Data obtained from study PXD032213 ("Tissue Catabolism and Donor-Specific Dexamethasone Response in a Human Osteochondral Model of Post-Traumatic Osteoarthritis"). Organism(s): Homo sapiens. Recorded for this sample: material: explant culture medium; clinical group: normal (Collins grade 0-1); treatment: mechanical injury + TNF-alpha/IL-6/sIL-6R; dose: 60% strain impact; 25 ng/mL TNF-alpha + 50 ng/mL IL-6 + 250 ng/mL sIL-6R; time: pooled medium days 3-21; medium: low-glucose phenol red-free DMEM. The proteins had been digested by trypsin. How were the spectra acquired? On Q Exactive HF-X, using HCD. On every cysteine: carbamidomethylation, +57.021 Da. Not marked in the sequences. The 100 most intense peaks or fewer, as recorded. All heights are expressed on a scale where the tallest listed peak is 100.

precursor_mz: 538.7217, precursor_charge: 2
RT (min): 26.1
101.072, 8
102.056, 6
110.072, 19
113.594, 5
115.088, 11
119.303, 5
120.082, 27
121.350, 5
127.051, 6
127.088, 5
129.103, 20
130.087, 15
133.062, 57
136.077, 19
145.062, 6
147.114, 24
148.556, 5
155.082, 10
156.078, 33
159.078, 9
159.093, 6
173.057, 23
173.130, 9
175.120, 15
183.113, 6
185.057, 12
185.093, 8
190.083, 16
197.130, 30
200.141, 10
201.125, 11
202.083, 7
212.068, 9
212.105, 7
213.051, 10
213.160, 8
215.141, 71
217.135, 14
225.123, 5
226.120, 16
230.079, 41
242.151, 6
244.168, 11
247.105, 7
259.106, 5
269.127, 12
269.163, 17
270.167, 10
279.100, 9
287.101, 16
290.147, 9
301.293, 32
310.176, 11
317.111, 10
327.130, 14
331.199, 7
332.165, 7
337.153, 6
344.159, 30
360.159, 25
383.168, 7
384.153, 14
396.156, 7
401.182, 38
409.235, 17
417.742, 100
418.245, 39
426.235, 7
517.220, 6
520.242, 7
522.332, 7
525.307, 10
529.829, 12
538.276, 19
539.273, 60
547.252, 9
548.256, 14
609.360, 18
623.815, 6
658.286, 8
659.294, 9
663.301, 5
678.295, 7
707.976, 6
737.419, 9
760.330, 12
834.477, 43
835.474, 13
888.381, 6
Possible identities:
  DNSPFDGPGGN (firm, 99%)
Modifications: none
Mass error: +7.6 ppm
Share of listed intensity explained: 27%
Cleavages seen: 7 of 10
Species: Homo sapiens
Observed mass: 1075.429 Da
Order taken from the database: D1-N2, P4-D6
Fragment annotation: 120.082 F immonium, 133.062 y1+, 173.057 y2-NH3+, 190.083 y2+, 202.083 a2+, 212.068 b2-H2O+, 212.105 int. GPG, 213.051 b2-NH3+, 230.079 b2+, 247.105 y3+, 269.127 int. GPGG, 317.111 b3+, 327.130 y4-NH3+, 332.165 int. SPF, 344.159 y4+, 360.159 int. PFD, 384.153 y5-NH3+, 396.156 b4-H2O+, 401.182 y5+, 760.330 y8+